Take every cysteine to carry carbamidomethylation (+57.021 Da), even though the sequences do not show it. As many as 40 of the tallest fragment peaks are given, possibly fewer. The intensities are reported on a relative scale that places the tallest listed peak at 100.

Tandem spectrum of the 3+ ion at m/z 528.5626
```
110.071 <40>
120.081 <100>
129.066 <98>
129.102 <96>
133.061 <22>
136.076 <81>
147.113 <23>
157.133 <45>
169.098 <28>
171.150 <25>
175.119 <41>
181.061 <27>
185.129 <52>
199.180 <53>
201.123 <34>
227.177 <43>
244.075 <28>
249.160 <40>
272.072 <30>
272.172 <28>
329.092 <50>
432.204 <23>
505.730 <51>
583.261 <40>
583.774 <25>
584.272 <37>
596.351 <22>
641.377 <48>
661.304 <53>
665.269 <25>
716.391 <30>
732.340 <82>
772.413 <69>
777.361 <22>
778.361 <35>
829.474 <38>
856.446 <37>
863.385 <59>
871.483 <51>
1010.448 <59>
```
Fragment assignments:
110.071  immonium H
120.081  immonium F
175.119  y1
272.072  b2-H2O
329.092  b3-H2O
432.204  y12+++
505.730  y8++
583.774  y10++
661.304  y5
732.340  y6
863.385  y7
1010.448  y8
Candidates: {"ECGAGVFMASHFDR": 0.90}
Modified residues: only the fixed ones
Formula: C67H98N20O21S2
Calculated monoisotopic mass: 1582.6657 Da
Explained intensity: 34%
Source protein: Ubiquitin-ribosomal protein eS31 fusion protein (RPS27A, P62979)
Protein positions: 125-138
Taxon: Homo sapiens
Measured neutral mass: 1582.666 Da
Order not shown by the fragments: E1-C2, G3-A4, G5-V6, S10-D13

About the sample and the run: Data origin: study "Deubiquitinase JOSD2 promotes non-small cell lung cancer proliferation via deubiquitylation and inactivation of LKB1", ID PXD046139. The biological source of the sample is Homo sapiens. Recorded for this sample: material: cell lysate affinity pull-down. Digestion: trypsin. For these measurements the instrument was Q Exactive Plus and fragmentation was done by HCD.